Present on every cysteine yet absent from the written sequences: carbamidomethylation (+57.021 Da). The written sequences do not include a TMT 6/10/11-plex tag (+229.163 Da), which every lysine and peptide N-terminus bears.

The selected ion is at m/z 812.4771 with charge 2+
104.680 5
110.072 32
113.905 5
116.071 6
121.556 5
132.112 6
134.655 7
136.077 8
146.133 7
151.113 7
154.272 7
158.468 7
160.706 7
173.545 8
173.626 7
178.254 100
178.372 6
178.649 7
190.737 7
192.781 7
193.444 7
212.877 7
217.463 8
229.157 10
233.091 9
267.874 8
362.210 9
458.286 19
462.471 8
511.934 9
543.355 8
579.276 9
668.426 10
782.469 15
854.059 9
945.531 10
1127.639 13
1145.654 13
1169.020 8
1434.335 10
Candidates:
#1 DLPINYLSLHPL (confidence 0.99)
Modifications: only the fixed ones
Theoretical neutral mass: 1622.9235 Da
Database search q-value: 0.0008
From protein: NAD-dependent glycerol-3-phosphate dehydrogenase domain protein (Dhaf_0154, B8FZD9)
Termini: one end was not made by the enzyme
Stretches of unproven order: D1-L2, P3-I4, L7-S8, L9-H10, P11-L12
Marked peaks:
104.680 5 n/a
110.072 32 imm. H
113.905 5 n/a
116.071 6 n/a
121.556 5 n/a
132.112 6 n/a
134.655 7 n/a
136.077 8 imm. Y
146.133 7 n/a
151.113 7 n/a
154.272 7 n/a
158.468 7 n/a
160.706 7 n/a
173.545 8 n/a
173.626 7 n/a
178.254 100 n/a
178.372 6 n/a
178.649 7 n/a
190.737 7 n/a
192.781 7 n/a
193.444 7 n/a
212.877 7 n/a
217.463 8 n/a
229.157 10 y2
233.091 9 n/a
267.874 8 n/a
362.210 9 n/a
458.286 19 b2
462.471 8 n/a
511.934 9 n/a
543.355 8 n/a
579.276 9 n/a
668.426 10 b4
782.469 15 b5
854.059 9 n/a
945.531 10 b6
1127.639 13 b8-H2O
1145.654 13 b8
1169.020 8 n/a
1434.335 10 n/a

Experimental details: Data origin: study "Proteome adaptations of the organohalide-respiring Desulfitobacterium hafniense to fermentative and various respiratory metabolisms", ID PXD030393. The sample was obtained from Desulfitobacterium hafniense DCB-2. Digestion enzyme: trypsin. Instrument and fragmentation method: Orbitrap Fusion Lumos, HCD.